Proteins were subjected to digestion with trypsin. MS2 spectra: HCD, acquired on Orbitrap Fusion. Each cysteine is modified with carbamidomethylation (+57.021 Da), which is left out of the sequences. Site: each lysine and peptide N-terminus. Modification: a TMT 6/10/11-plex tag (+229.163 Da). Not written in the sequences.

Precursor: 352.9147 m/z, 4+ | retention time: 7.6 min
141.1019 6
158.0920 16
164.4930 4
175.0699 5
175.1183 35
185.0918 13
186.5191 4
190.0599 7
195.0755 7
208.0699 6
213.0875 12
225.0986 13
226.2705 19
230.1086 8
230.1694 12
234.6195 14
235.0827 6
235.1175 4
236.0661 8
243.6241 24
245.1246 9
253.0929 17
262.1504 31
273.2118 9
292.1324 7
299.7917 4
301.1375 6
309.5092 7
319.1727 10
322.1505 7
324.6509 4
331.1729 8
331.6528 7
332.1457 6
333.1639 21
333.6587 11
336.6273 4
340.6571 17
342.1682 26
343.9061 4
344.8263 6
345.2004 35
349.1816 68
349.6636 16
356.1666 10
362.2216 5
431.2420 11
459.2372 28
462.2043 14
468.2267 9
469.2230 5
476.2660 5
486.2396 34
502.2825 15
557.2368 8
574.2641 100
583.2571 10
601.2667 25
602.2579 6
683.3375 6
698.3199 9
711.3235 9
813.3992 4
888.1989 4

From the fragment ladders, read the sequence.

Precursor: m/z 352.9147; charge: 4+; neutral mass: 1407.630 Da.

From a start of water plus a proton (19.018), the y ions read from the C-terminal end:
y1 175.1183: +156.1005 = R
y2 262.1504: +87.0321 = S
y3 349.1816: +87.0312 = S
y4 486.2396: +137.0580 = H
y5 601.2667: +115.0271 = D
y6 698.3199: +97.0532 = P
Intact peptide (MH+) less the final y ion: 710.32 = residues left unassigned

Take a proton (1.007) as the start and read the b series from the N-terminus:
b2 459.2372: +458.2299 = a gap consistent with D + N, after taking off the terminal +229.16
b3 574.2641: +115.0269 = D
b4 711.3235: +137.0594 = H

Reading, N- to C-terminus: (458.2299 Da)DHPDHSSR (unresolved stretches are given as masses).

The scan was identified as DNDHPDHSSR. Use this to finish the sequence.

- [TMT6plex]-DN: calculated 458.233, observed 458.2299
Peptide mass: 1407.633 Da (calculated).

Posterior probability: 99%
Peaks accounted for: 158.0920 = y(1)-NH3 | 175.0699 = internal-SS | 175.1183 = y(1) | 185.0918 = internal-PD-CO | 213.0875 = internal-PD | 225.0986 = internal-HS | 230.1694 = whole tag | 234.6195 = y(4)-H2O^2 | 235.1175 = internal-HP | 243.6241 = y(4)^2 | 245.1246 = y(2)-NH3 | 253.0929 = internal-DH | 262.1504 = y(2) | 292.1324 = y(5)-H2O^2 | 301.1375 = y(5)^2 | 331.1729 = y(3)-H2O | 340.6571 = y(6)-H2O^2 | 349.1816 = y(3) | 349.6636 = y(6)^2 | 356.1666 = b(4)^2 | 431.2420 = a(2) | 459.2372 = b(2) | 462.2043 = b(6)^2 | 468.2267 = y(4)-H2O | 486.2396 = y(4) | 557.2368 = b(3)-NH3 | 574.2641 = b(3) | 583.2571 = y(5)-H2O | 601.2667 = y(5) | 698.3199 = y(6) | 711.3235 = b(4)